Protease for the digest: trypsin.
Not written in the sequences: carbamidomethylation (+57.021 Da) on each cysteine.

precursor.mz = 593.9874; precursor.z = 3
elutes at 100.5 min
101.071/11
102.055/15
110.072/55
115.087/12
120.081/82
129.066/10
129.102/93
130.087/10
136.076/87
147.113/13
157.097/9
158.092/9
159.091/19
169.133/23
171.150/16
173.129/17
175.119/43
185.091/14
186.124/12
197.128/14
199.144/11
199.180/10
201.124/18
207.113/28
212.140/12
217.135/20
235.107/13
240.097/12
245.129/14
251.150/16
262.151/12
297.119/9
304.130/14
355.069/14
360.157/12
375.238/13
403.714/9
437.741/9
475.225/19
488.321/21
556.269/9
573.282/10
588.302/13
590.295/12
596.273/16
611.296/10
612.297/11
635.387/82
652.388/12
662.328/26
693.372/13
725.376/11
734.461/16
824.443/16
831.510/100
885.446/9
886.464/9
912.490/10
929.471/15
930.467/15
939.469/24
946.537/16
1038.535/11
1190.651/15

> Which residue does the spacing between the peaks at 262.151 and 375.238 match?
Gap: 113.087 | Match: leucine or isoleucine (L/I) | Residue mass: 113.084

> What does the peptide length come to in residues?
A total of 15 residues.

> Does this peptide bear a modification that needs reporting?
Yes, oxidation on M2.

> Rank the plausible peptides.
KM(ox)EGKPFDPVFILSR, 99%

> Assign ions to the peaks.
102.055 [imm. E]; 120.081 [imm. F]; 158.092 [y1-17]; 175.119 [y1]; 212.140 [b2-64]; 245.129 [y2-17]; 262.151 [y2]; 360.157 [internal PFD]; 375.238 [y3]; 475.225 [b8^2+]; 488.321 [y4]; 573.282 [b10^2+]; 588.302 [precursor-17^3+]; 590.295 [b5]; 635.387 [y5]; 734.461 [y6]; 831.510 [y7]; 885.446 [b8-64]; 946.537 [y8]; 1190.651 [y10]

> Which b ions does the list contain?
b5, b8 and b10.

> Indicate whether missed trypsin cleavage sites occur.
1 missed: after K1.

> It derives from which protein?
Cytochrome P450 2F2 (Cyp2f2, P33267), residues 159 to 173.

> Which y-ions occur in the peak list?
y1, y2, y3, y4, y5, y6, y7, y8 and y10.